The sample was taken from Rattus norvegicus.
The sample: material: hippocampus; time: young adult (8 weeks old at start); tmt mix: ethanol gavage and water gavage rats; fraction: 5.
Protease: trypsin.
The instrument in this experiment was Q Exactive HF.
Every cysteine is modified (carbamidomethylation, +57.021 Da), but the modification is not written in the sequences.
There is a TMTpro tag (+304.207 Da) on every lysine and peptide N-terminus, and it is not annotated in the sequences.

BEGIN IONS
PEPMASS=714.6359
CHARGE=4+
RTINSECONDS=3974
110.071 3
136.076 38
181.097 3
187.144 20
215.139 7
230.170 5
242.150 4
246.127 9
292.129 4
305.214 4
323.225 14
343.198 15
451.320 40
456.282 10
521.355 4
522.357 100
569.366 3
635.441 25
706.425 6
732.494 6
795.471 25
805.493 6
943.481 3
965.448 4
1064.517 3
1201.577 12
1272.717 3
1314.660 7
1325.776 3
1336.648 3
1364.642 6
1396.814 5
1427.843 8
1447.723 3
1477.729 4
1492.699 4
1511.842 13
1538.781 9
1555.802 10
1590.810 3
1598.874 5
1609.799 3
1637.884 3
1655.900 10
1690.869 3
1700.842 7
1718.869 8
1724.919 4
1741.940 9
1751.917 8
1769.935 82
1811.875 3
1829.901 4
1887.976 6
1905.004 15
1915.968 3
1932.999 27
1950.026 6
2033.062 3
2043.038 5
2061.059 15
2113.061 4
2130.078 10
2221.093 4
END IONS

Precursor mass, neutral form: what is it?
The neutral mass is 2854.514 Da, from (m/z − 1.00728) × 4.

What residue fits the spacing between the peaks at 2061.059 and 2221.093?
Measured gap 160.034 versus residue mass 160.031: a match to cysteine (C) with carbamidomethylation.

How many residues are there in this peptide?
20 residues.

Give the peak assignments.
522.357 -> y2, 1769.935 -> b14, 451.320 -> y1, 136.076 -> imm(Y), 1932.999 -> b15, 795.471 -> y4, 635.441 -> y3, 2061.059 -> b16, 1905.004 -> a15, 1511.842 -> b11, 1655.900 -> b13, 1741.940 -> a14, 1751.917 -> b14-H2O, 1396.814 -> b10, 2043.038 -> b16-H2O, 1598.874 -> b12, 242.150 -> internal-LQ, 2221.093 -> b17, 292.129 -> internal-YQ, 305.214 -> tag ion, 110.071 -> imm(H), 1637.884 -> b13-H2O, 1915.968 -> b15-NH3, 2033.062 -> a16, 1325.776 -> b9

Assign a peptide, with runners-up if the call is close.
* TLQIIHVSEADSGNYQCIAK - very high

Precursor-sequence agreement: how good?
By calculation the m/z is 714.6359, which means an error of 0.0 ppm.

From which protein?
Neuronal cell adhesion molecule (Nrcam, P97686), residues 324 to 343 (other genes whose proteins hold it: 4).

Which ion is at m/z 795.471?
m/z 795.471 is labelled y4, which refers to the last 4 residues (CIAK), charge 1+.

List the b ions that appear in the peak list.
b9, b10, b11, b12, b13, b14, b15, b16 and b17.